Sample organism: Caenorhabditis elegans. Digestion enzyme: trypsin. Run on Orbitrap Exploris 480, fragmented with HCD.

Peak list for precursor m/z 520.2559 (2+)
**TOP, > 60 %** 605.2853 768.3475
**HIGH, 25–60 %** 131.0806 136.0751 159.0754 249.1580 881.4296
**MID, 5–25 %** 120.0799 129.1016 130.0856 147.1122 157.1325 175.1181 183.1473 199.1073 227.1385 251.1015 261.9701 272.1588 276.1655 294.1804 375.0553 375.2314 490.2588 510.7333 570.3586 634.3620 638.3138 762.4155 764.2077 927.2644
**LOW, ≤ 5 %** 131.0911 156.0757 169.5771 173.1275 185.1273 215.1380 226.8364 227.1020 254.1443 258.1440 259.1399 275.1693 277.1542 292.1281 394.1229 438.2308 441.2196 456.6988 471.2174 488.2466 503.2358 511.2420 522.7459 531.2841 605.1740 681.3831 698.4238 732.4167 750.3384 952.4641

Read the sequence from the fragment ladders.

Precursor m/z 520.2559 at 2+ works out to 1038.497 Da neutral mass.

Take water plus a proton (19.018) as the start and read the y series from the C-terminus:
y1 175.1181: +156.1003 = R
y2 276.1655: +101.0474 = T
y3 375.2314: +99.0659 = V
y4 490.2588: +115.0274 = D
y5 605.2853: +115.0265 = D
y6 768.3475: +163.0622 = Y
y7 881.4296: +113.0821 = L/I
y8 952.4641: +71.0345 = A
Intact peptide (MH+) less the final y ion: 87.04 = S

b series from the N-terminal end, starting value H+ (1.007):
b2 159.0754: +158.0681 = tentatively A + S, or G + T, order unknown
b3 272.1588: +113.0834 = L/I

The peptide that matches is SALYDDVTR, with a calculated mass of 1038.498 Da. The mass differences alone cannot distinguish L from I.

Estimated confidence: very strong
Peak identities:
a2 131.08
imm Y 136.08
internal AL-28 157.13
b2 159.08
y1 175.12
internal AL 185.13
internal LY-28 249.16
y2-17 259.14
b3 272.16
y2 276.17
internal LY 277.15
y3 375.23
internal YDD 394.12
y7^2 441.22
y4 490.26
y5 605.29
y6-18 750.34
y6 768.35
y7 881.43
y8 952.46